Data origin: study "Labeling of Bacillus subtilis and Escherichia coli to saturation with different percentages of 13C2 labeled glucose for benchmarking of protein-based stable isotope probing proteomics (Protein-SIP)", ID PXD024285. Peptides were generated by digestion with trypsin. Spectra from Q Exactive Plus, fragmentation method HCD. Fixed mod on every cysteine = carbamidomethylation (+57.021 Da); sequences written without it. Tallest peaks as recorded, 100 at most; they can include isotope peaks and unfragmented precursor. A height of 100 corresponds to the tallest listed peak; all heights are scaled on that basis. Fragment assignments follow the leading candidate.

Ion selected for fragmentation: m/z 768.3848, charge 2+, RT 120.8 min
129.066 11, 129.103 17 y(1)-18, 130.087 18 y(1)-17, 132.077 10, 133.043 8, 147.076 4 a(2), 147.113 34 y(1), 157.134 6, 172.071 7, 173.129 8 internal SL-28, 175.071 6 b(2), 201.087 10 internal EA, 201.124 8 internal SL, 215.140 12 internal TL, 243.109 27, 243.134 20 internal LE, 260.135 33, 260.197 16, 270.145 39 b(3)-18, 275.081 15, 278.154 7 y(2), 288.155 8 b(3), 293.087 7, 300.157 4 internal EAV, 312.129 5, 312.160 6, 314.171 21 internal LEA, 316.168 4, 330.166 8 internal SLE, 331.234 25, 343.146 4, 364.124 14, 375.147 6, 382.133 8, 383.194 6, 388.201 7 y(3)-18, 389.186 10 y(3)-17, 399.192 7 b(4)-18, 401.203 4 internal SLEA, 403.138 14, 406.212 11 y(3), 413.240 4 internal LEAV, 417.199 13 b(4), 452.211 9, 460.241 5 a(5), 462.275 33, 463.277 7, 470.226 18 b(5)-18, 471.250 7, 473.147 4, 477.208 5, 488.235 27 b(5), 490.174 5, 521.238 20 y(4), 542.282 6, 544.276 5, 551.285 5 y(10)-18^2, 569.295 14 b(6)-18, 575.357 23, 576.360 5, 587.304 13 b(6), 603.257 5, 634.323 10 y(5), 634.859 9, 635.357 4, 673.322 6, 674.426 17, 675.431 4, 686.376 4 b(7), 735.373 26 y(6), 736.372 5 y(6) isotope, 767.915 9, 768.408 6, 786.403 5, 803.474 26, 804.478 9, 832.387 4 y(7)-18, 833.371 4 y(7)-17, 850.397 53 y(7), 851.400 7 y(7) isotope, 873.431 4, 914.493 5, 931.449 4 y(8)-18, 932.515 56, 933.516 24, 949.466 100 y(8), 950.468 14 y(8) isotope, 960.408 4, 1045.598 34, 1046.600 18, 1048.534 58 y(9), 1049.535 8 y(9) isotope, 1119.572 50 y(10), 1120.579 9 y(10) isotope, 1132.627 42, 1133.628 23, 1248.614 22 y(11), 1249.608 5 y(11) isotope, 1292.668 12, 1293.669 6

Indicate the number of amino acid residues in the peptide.
Residue count: 14.

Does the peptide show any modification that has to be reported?
No, nothing to report.

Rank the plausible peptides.
1. SSLEAVVDTLDQMK (0.99)

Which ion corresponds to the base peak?
The peak at m/z 949.466 is assigned to y(8), which represents the last 8 residues (VDTLDQMK), charge 1+.

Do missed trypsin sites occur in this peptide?
No missed cleavages.

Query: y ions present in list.
y1, y2, y3, y4, y5, y6, y7, y8, y9, y10 and y11.